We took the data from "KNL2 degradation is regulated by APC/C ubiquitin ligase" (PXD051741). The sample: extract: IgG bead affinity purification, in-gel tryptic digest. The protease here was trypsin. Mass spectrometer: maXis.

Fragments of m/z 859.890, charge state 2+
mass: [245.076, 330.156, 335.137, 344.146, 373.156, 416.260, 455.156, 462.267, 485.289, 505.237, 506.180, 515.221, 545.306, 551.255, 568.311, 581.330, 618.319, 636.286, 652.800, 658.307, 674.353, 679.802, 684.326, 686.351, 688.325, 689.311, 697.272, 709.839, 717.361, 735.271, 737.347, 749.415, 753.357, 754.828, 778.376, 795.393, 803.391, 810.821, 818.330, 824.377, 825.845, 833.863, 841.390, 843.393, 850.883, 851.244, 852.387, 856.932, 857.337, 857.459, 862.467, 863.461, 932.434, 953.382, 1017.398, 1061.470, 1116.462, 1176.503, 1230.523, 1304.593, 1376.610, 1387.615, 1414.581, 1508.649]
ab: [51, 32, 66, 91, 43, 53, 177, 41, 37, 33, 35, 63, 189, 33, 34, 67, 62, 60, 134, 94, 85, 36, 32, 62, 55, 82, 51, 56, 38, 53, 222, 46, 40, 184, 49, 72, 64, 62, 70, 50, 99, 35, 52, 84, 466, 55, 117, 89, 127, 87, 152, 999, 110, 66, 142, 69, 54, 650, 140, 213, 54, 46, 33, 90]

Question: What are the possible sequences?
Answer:
1. EDVAKDEEEEELQR | near certain

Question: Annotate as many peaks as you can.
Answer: 1176.503 is y9; 850.883 is precursor-H2O++; 1304.593 is y10; 545.306 is y4; 652.800 is y10++; 932.434 is y7; 658.307 is b6; 344.146 is b3; 674.353 is y5; 1061.470 is y8; 803.391 is y6; 688.325 is y11++; 416.260 is y3; 245.076 is b2; 679.802 is y11-NH3++

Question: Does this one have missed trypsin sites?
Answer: 1 found, after K5.